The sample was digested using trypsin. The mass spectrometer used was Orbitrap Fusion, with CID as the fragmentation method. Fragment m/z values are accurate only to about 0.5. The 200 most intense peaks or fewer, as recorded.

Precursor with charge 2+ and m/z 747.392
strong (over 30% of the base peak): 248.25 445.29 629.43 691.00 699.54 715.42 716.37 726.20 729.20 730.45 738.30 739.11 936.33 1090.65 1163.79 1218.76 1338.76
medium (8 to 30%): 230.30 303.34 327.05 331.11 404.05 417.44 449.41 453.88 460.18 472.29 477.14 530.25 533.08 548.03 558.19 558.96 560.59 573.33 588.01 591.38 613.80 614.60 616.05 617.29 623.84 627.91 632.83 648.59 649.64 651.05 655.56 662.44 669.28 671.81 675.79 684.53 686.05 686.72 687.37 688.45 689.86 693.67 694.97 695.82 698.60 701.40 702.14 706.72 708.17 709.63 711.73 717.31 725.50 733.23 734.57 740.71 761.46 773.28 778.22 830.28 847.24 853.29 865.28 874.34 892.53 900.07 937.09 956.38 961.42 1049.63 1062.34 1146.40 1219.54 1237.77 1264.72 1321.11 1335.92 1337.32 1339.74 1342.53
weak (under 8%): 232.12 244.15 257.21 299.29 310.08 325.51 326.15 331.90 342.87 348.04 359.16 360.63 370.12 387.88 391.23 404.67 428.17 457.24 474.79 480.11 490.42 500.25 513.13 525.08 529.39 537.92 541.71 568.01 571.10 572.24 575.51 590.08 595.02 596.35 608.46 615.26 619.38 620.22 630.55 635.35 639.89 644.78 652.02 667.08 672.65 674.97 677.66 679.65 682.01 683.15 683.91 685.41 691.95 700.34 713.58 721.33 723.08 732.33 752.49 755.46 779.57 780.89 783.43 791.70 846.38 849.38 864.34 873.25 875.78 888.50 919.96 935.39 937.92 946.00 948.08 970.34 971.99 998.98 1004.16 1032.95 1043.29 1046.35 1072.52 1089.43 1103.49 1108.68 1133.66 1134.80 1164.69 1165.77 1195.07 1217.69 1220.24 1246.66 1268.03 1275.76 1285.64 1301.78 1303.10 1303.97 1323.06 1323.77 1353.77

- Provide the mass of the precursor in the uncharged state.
  1492.769 Da; that is (m/z − 1.00728) times 2.

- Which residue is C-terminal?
  That is arginine (R).

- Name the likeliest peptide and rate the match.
    (tmt)-TNIASGTSEQTR (confidence 0.99)

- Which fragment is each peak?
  [(303.34, "a1"), (331.11, "b1"), (417.44, "a2"), (428.17, "b2-NH3"), (445.29, "b2"), (530.25, "a3"), (558.19, "b3"), (629.43, "b4"), (630.55, "b4+i"), (699.54, "b5-NH3"), (716.37, "b5"), (717.31, "b5+i"), (721.33, "y6"), (738.30, "prec-H2O^2"), (755.46, "b6-H2O"), (773.28, "b6"), (778.22, "y7"), (865.28, "y8"), (874.34, "b7"), (936.33, "y9"), (961.42, "b8"), (1049.63, "y10"), (1072.52, "b9-H2O"), (1090.65, "b9"), (1163.79, "y11"), (1164.69, "y11+i"), (1218.76, "b10"), (1301.78, "b11-H2O")]